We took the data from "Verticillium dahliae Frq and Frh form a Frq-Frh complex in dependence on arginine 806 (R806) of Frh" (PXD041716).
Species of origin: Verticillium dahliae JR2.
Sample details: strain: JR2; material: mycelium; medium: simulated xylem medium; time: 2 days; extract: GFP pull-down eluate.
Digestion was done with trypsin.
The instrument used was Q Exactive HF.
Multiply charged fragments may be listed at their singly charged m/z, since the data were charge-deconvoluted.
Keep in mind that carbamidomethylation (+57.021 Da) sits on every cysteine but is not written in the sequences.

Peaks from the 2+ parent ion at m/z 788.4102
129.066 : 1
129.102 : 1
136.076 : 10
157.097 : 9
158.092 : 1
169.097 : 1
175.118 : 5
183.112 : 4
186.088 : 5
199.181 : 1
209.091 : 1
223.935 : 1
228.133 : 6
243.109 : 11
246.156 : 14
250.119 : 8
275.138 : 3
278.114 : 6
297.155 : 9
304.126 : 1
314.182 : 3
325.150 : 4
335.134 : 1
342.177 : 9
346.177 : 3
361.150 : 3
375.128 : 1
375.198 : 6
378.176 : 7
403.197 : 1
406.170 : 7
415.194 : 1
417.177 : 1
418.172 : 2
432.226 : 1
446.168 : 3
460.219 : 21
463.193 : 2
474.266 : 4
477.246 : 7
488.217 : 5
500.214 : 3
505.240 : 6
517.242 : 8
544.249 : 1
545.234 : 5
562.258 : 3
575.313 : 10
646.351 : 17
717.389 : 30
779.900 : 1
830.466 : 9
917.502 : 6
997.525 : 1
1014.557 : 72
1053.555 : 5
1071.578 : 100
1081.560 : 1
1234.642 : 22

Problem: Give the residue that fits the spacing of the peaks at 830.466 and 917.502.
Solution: For a gap of 87.036, the match is serine (S), with residue mass 87.032.

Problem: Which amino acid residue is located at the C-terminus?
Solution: R, that is, arginine.

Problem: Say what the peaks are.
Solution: 175.12 (y1 +R); 246.16 (y2 +A); 375.20 (y3 +E); 474.27 (y4 +V); 575.31 (y5 +T); 646.35 (y6 +A); 717.39 (y7 +A); 830.47 (y8 +L); 917.50 (y9 +S); 1014.56 (y10 +P); 1071.58 (y11 +G); 1234.64 (y12 +Y); 157.10 (b2 +VG); 228.13 (b3 +A); 342.18 (b4 +N); 505.24 (b5 +Y); 562.26 (b6 +G); 158.09 (y1-NH3); 997.53 (y10-NH3); 325.15 (b4-NH3); 488.22 (b5-NH3); 544.25 (b6-H2O); 545.23 (b6-NH3); 129.10 (a2); 314.18 (a4); 477.25 (a5); 779.90 (parent-NH3(2+)); 129.07 (int. GA); 186.09 (int. AN); 243.11 (int. GAN); 250.12 (int. NY-CO); 278.11 (int. NY); 335.13 (int. NYG); 406.17 (int. GANY); 136.08 (imm(Y))

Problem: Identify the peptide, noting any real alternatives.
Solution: VGANYGPSLAATVEAR
Posterior probability: 99%
Runners-up: -

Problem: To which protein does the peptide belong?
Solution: Branched-chain-amino-acid aminotransferase (BJF96_g3844, A0AA45AN73), residues 253 to 268; number of other genes with the same peptide: 1.

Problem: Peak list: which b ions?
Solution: b2, b3, b4, b5 and b6.

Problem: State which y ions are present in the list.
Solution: y1, y2, y3, y4, y5, y6, y7, y8, y9, y10, y11 and y12.